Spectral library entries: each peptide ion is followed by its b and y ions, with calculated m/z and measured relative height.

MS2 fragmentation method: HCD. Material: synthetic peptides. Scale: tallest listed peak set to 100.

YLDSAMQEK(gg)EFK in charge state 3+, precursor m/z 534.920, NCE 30
147.113 58 y1
277.155 40 b2
294.181 57 y2
333.184 6 y4++
392.182 21 b3
423.224 25 y3
461.735 8 y6++
479.214 7 b4
527.255 31 y7++
550.251 22 b5
562.774 22 y8++
606.290 30 y9++
655.290 19 b10++
663.803 52 y10++
665.362 67 y4
720.345 28 y11++
794.404 100 y5
922.463 92 y6
1053.503 51 y7
1124.541 18 y8

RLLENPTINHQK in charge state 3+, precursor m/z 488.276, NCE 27
147.113 4 y1
256.663 2 b4++
270.192 3 b2
275.171 6 y2
313.685 3 b5++
320.182 4 y5++
362.211 2 b6++
383.277 13 b3
412.230 8 y3
412.735 6 b7++
419.233 50 y7++
512.319 36 b4
526.273 26 y4
594.828 5 b10++
626.362 100 b5
639.357 47 y5
658.857 6 b11++
740.405 19 y6
824.462 7 b7
837.458 14 y7
937.547 1 b8
1051.589 2 b9

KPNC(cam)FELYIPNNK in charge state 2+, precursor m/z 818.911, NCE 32
147.113 7 y1
226.155 7 b2
261.156 21 y2
340.198 12 b3
375.199 9 y3
472.251 100 y4
500.229 5 b4
585.336 10 y5
647.297 12 b5
748.399 4 y6
776.340 10 b6
889.424 10 b7
1052.487 21 b8
1137.594 9 y9
1165.571 21 b9
1297.625 4 y10

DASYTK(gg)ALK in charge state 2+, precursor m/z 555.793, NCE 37
147.113 37 y1
187.071 73 b2
260.197 14 y2
274.103 25 b3
331.234 34 y3
419.245 4 y6++
462.761 2 y7++
573.372 41 y4
674.420 100 y5
837.483 50 y6
924.515 66 y7

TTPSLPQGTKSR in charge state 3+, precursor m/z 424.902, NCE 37
203.103 19 b2
246.150 1 y4++
262.151 10 y2
274.661 2 y5++
338.690 5 y6++
387.217 92 y7++
390.246 9 y3
443.759 6 y8++
487.275 4 y9++
491.294 7 y4
548.315 54 y5
676.374 27 y6
773.426 100 y7
886.510 6 y8
973.543 10 y9